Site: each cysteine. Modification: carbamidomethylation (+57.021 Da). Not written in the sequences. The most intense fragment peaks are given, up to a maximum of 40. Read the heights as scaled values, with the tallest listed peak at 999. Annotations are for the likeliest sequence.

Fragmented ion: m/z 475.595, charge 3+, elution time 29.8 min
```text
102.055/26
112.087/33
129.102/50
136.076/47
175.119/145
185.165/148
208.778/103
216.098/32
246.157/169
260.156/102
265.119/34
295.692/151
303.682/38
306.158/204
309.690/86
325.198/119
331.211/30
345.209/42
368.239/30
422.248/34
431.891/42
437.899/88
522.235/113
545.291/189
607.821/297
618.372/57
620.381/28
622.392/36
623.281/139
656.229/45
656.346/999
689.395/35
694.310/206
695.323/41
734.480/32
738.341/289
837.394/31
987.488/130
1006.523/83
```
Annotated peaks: 656.35 (y(12)(2+)) | 607.82 (y(11)(2+)) | 694.31 (y(6)) | 306.16 (y(2)) | 175.12 (y(1)) | 623.28 (y(5)) | 987.49 (y(9)) | 325.20 (internal PAR) | 522.24 (y(4)) | 437.90 (y(12)(3+)) | 618.37 (internal PARPPV) | 422.25 (internal PARP) | 112.09 (imm(R-17)) | 102.06 (imm(E))
Putative IDs:
1. IPARPPVATSEMR 99%
Molecular formula: C61H105N19O18S | Monoisotopic mass: 1423.7606 Da | Explained intensity: 58% | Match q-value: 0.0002 | Neutral mass: 1423.763 Da

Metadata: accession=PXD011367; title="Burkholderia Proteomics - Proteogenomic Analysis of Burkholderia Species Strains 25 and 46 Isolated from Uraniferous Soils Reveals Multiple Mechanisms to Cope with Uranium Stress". Source species: Burkholderia sp. H5.7(2011). Recorded for this sample: strain: SRS-46; genome: SAMN08567954; material: cells; treatment: untreated (no uranium); dose: 0 µM uranium; time: 1 day; medium: 4 M medium with 0.04% yeast extract. Digestion was done with trypsin. Mass spectrometer used: Q Exactive.